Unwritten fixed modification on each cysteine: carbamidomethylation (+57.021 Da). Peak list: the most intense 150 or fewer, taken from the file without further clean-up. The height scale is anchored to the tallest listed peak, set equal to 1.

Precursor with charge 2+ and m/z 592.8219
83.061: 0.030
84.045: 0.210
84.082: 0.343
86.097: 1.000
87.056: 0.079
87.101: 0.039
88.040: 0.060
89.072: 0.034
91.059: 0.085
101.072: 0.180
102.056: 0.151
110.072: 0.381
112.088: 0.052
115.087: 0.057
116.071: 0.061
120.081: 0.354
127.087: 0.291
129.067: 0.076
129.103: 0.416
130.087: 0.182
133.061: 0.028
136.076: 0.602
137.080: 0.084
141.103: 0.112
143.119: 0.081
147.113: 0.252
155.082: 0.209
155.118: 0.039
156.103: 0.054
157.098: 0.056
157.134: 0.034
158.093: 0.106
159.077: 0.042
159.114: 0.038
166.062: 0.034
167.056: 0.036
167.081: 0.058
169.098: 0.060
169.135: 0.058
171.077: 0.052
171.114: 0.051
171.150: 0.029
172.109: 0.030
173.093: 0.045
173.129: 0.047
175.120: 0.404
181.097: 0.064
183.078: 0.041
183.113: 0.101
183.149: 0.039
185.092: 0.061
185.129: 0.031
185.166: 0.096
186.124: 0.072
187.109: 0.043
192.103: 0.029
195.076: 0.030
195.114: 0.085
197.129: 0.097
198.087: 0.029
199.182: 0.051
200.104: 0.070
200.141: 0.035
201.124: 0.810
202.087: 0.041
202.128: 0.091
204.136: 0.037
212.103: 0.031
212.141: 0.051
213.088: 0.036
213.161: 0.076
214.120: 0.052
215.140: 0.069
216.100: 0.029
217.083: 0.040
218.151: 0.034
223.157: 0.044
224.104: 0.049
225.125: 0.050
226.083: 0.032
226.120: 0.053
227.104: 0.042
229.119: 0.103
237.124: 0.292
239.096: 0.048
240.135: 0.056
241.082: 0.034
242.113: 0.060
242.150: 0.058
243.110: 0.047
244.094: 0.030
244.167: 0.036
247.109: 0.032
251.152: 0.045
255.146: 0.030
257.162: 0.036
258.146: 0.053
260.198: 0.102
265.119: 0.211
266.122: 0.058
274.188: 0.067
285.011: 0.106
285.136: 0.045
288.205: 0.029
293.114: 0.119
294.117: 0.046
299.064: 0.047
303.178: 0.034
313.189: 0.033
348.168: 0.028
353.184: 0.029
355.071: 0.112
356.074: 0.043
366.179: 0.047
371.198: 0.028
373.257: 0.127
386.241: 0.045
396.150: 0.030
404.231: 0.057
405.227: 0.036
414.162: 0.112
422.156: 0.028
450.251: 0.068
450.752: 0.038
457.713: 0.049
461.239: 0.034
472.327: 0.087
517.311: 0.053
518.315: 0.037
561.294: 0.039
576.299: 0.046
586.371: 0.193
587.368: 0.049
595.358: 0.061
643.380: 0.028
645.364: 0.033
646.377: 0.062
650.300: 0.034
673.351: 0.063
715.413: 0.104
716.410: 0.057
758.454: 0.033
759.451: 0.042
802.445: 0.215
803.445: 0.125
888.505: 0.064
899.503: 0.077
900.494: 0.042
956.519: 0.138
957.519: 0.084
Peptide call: DIGPSENVVVR
Chance of being right: 99%
Modifications: none
Formula: C50H85N15O18
Calculated mass: 1183.6197 Da
Error: +8.1 ppm
Precursor neutral mass: 1183.629 Da
Peak annotations:
imm(E-H2O) 84.045
imm(L/I) 86.097
imm(N) 87.056
imm(L/I) iso1 87.101
a1+ 88.040
imm(E) 102.056
imm(R-NH3) 112.088
y1-NH3+ 158.093
y1+ 175.120
a2+ 201.124
a2+ iso1 202.128
internal-GPS-H2O 224.104
b2+ 229.119
internal-GPS 242.113
y2-NH3+ 257.162
a3+ 258.146
y2+ 274.188
internal-NVV 313.189
y3+ 373.257
y8++ 450.251
y8++ iso1 450.752
y4+ 472.327
y5+ 586.371
y6+ 715.413
y7+ 802.445
y7+ iso1 803.445
y8+ 899.503
y9+ 956.519
y9+ iso1 957.519

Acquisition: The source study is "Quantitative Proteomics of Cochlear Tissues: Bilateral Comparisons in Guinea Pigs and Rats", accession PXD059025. Species listed for the study: Rattus norvegicus and Cavia porcellus. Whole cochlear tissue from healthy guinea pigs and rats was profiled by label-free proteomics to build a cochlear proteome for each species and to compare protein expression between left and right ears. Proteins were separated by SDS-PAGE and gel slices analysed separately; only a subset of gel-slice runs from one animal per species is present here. Sample details: run type: fraction series; material: cochlea (whole tissue); health: healthy; extract: SDS-PAGE in-gel trypsin digest; fraction: gel slice 3. Digestion protease: trypsin. Instrument: Q Exactive (fragmentation by HCD).